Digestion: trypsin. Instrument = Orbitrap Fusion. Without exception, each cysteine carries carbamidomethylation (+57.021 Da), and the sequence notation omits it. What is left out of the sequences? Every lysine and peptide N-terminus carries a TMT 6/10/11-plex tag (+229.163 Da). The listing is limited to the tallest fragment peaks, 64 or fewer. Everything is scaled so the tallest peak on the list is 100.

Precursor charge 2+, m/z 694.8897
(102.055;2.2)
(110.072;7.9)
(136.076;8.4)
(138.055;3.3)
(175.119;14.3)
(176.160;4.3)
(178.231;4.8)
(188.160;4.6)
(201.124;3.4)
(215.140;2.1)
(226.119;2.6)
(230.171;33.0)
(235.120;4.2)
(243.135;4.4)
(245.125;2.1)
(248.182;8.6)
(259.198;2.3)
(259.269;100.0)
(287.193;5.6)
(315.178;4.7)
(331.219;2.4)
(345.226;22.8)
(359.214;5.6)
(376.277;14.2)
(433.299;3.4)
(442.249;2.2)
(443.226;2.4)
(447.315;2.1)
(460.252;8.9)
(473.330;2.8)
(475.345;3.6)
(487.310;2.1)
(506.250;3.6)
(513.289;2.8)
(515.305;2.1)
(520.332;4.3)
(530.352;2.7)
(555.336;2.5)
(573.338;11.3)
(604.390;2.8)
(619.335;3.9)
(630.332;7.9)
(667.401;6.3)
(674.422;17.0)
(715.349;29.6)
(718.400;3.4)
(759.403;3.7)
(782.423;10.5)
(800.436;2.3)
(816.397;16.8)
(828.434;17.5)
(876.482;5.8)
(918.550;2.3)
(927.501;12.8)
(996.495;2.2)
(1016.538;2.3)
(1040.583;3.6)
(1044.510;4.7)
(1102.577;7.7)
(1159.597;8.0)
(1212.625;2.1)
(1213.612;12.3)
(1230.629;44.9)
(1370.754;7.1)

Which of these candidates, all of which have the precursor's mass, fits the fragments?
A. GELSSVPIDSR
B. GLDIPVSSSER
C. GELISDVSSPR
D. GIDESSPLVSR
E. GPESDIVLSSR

Which one? E, GPESDIVLSSR. How many b and y ions match? 3 for A, 4 for B, 3 for C, 4 for D and 10 for E.

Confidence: 90%
Peak labels:
* 102.055 = imm E
* 175.119 = y1
* 230.171 = cleaved tag
* 245.125 = y2-NH3
* 259.198 = a1
* 287.193 = b1
* 513.289 = b3
* 674.422 = y6
* 715.349 = b5
* 800.436 = a6
* 828.434 = b6
* 876.482 = y8
* 927.501 = b7
* 1040.583 = b8
* 1102.577 = y10